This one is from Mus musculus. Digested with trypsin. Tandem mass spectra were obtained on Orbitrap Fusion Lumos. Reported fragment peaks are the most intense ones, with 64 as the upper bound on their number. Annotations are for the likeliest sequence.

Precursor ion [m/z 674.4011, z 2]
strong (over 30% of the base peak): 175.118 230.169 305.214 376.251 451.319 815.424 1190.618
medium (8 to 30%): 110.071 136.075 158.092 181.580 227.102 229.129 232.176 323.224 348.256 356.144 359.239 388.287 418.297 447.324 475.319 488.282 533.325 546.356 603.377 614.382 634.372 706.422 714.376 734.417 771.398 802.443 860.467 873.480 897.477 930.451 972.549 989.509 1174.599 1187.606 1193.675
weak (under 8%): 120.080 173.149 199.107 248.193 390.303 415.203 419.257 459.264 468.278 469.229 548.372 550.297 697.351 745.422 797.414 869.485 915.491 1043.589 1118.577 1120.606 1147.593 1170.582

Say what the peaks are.
y1 (451.319); y2 (614.382); y3 (745.422); y4 (802.443); y5 (873.480); y6 (972.549); b1 (376.251); b2 (475.319); b3 (546.356); b4 (603.377); b5 (734.417); b6 (897.477); a1 (348.256); a2 (447.324); a5 (706.422); a6 (869.485); immonium Y (136.075); cleaved tag (305.214)

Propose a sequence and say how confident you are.
[TMTpro]-AVAGMYK[TMTpro] (prob. 0.99)
Probable second peptide in the scan: [TMTpro]-LDTPEEIAR, 2+, precursor 674.37. Ions: y1 (175.118); y3 (359.239); y4 (488.282); b2 (533.325); b3 (634.372); y6 (714.376); y7 (815.424); b5 (860.467); y8 (930.451); b6 (989.509)